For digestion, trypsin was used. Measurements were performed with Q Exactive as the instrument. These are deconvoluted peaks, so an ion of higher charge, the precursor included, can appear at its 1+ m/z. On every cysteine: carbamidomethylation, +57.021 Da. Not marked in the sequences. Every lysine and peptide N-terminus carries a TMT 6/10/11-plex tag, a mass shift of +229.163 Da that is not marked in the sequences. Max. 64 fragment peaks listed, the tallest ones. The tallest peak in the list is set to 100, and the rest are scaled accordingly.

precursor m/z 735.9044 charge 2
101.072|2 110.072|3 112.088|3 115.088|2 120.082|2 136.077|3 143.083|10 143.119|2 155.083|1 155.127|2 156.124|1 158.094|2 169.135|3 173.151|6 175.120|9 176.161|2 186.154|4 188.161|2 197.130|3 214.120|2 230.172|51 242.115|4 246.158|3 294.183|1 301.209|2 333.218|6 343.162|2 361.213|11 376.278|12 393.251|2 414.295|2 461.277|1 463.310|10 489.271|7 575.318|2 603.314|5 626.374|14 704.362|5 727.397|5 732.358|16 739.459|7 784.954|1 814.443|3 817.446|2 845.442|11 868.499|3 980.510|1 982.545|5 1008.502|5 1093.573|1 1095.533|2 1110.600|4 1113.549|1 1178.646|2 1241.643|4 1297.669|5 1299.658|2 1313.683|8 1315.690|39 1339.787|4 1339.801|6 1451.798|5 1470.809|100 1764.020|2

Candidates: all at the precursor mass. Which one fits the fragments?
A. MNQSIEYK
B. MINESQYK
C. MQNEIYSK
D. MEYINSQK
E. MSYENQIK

The answer is C.

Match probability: 0.99
Ion assignments: {"376.28": "y1+", "463.31": "y2+", "626.37": "y3+", "739.46": "y4+", "868.50": "y5+", "982.55": "y6+", "1110.60": "y7+", "361.21": "b1+", "489.27": "b2+", "603.31": "b3+", "732.36": "b4+", "845.44": "b5+", "1008.50": "b6+", "1095.53": "b7+", "1093.57": "y7-NH3+", "333.22": "a1+", "461.28": "a2+", "575.32": "a3+", "704.36": "a4+", "817.45": "a5+", "980.51": "a6+", "727.40": "precursor-NH3++", "1470.81": "precursor+", "101.07": "Imm-Q", "136.08": "Imm-Y", "230.17": "intact tag"}